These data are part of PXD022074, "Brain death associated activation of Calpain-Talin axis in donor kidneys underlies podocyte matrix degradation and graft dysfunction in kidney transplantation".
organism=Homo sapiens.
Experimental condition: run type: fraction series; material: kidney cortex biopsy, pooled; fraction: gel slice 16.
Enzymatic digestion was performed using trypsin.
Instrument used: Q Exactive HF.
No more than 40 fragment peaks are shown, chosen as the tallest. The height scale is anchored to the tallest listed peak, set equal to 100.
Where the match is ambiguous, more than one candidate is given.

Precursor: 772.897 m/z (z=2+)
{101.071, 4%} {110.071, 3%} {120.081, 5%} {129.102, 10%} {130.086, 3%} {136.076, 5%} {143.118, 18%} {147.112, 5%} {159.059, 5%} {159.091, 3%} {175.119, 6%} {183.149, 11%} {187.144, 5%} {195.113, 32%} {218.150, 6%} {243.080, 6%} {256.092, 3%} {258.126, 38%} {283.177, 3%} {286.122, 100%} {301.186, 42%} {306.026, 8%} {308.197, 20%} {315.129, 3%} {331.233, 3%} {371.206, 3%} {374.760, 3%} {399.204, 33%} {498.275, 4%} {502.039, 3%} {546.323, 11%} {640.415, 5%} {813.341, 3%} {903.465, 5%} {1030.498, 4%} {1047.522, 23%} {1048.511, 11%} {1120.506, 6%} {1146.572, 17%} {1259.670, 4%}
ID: (+26)-VC(cam)IVGSGNWGSAIAK (90%)
Modifications: an acetaldehyde adduct on the N-terminus and carbamidomethylation on C2; Theoretical neutral mass: 1543.7817 Da; Intensity explained: 53%; Backbone bonds with an ion: 8 of 14; Source protein: Glycerol-3-phosphate dehydrogenase [NAD(+)], cytoplasmic (GPD1, P21695); Location: 6-20; Organism: Homo sapiens; Precursor neutral mass: 1543.779 Da; Stretches of unproven order: V1-C2, G5-S6, G7-W9, G10-A12
What each peak is:
147.112: y1 +K
218.150: y2 +A
331.233: y3 +I
546.323: y6 +GSA
903.465: y9 +GNW
1047.522: y11 +GS
1259.670: y13 +IV
286.122: b2 +(+26)-VC(cam)
399.204: b3 +I
498.275: b4 +V
129.102: y1-H2O
130.086: y1-NH3
1030.498: y11-NH3
258.126: a2
371.206: a3
159.091: immonium W